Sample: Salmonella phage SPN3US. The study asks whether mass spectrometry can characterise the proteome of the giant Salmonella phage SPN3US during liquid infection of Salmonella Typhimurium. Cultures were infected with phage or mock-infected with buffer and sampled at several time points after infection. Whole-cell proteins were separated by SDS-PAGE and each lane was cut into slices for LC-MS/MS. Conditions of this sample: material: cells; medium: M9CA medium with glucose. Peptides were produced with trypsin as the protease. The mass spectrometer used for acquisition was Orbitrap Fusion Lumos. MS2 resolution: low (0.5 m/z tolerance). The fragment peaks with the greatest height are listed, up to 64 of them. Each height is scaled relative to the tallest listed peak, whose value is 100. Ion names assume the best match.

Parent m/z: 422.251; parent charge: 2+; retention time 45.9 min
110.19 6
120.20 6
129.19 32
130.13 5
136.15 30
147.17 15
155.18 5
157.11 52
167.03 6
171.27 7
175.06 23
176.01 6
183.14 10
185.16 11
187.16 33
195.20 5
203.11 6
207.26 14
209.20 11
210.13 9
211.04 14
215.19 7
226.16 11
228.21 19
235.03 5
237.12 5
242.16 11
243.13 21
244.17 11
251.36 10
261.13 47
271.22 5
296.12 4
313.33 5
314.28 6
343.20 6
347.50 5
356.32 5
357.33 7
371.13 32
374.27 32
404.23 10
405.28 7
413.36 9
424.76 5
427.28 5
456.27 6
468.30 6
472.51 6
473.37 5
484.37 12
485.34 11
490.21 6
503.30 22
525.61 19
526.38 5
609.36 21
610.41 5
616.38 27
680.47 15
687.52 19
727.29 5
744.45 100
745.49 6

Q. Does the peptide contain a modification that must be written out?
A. No reportable modification.

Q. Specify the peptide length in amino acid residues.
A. A total of 8 residues.

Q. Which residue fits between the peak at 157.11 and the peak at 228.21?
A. The match is alanine (A): gap 71.10, residue mass 71.04.

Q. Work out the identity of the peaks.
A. {"y1 +K": 147.17, "y2 +N": 261.13, "y3 +I": 374.27, "y4 +E": 503.30, "y5 +L": 616.38, "y6 +A": 687.52, "y7 +G": 744.45, "b2 +VG": 157.11, "b3 +A": 228.21, "y2-H2O": 243.13, "y3-H2O": 356.32, "y3-NH3": 357.33, "b7-NH3": 680.47, "a2": 129.19, "prec-H2O^2": 413.36, "y7 13C": 745.49}

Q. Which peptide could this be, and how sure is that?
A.
1. VGALEINK: confident